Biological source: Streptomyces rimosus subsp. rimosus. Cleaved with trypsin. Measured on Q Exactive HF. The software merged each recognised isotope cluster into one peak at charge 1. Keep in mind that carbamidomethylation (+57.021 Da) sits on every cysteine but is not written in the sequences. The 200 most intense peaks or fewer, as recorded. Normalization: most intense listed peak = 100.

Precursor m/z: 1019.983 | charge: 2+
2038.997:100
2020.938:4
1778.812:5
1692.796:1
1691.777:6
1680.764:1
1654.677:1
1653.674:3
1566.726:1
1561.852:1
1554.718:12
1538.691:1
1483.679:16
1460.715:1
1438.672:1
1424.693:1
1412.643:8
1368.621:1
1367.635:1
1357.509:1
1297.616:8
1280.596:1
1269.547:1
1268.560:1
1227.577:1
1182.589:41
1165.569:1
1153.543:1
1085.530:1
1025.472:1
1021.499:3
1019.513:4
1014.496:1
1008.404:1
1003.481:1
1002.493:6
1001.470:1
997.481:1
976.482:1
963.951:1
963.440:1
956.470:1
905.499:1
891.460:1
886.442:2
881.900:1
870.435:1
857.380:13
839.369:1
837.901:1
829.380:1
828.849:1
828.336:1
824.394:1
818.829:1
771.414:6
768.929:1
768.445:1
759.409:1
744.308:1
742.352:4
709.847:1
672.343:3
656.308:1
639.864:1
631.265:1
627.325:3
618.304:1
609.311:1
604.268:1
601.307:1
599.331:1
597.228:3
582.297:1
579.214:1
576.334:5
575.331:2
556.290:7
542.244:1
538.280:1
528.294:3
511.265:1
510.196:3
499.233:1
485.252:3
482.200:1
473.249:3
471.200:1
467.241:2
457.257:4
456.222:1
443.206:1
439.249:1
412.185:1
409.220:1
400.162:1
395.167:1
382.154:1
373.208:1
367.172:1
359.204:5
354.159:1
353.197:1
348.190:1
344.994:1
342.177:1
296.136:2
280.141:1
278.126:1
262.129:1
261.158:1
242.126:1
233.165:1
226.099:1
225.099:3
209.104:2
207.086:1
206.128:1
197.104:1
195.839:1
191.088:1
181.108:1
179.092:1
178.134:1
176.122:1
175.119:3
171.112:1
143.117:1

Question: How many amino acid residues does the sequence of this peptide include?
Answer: 19 residues in total.

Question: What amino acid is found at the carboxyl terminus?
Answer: Arginine (R)

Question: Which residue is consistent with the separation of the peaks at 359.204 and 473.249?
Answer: The step is 114.045; asparagine (N) has residue mass 114.043 and matches it.

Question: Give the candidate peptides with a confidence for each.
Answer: LFSHAADDPAQDVAQNPSR, probability 99%

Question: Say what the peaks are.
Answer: 175.119 y1+ +R, 359.204 y3+ +PS, 473.249 y4+ +N, 601.307 y5+ +Q, 672.343 y6+ +A, 771.414 y7+ +V, 886.442 y8+ +D, 1014.496 y9+ +Q, 1085.530 y10+ +A, 1182.589 y11+ +P, 1297.616 y12+ +D, 1412.643 y13+ +D, 1483.679 y14+ +A, 1554.718 y15+ +A, 1691.777 y16+ +H, 1778.812 y17+ +S, 963.440 y18++ +F, 261.158 b2+ +LF, 348.190 b3+ +S, 485.252 b4+ +H, 556.290 b5+ +A, 627.325 b6+ +A, 742.352 b7+ +D, 857.380 b8+ +D, 1025.472 b10+ +PA, 1268.560 b12+ +QD, 1367.635 b13+ +V, 1438.672 b14+ +A, 1566.726 b15+ +Q, 1680.764 b16+ +N, 342.177 y3-NH3+, 456.222 y4-NH3+, 1165.569 y11-NH3+, 1280.596 y12-NH3+, 467.241 b4-H2O+, 538.280 b5-H2O+, 609.311 b6-H2O+, 839.369 b8-H2O+, 233.165 a2+, 457.257 a4+, 528.294 a5+, 599.331 a6+, 997.481 a10+, 143.117 internal-VA-CO, 171.112 internal-VA, 181.108 internal-HA-CO, 197.104 internal-SH-CO, 207.086 internal-SH-H2O, 209.104 internal-HA, 225.099 internal-SH, 278.126 internal-SHA-H2O, 280.141 internal-HAA, 296.136 internal-SHA, 367.172 internal-SHAA, 395.167 internal-HAAD, 412.185 internal-DPAQ, 443.206 internal-FSHA, 176.122 y1+ isotope, 226.099 internal-SH isotope

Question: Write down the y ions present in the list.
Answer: y1, y3, y4, y5, y6, y7, y8, y9, y10, y11, y12, y13, y14, y15, y16, y17 and y18.

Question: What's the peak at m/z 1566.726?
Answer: The peak at m/z 1566.726 is the ion b15+, which here means the first 15 residues (LFSHAADDPAQDVAQ), charge 1+.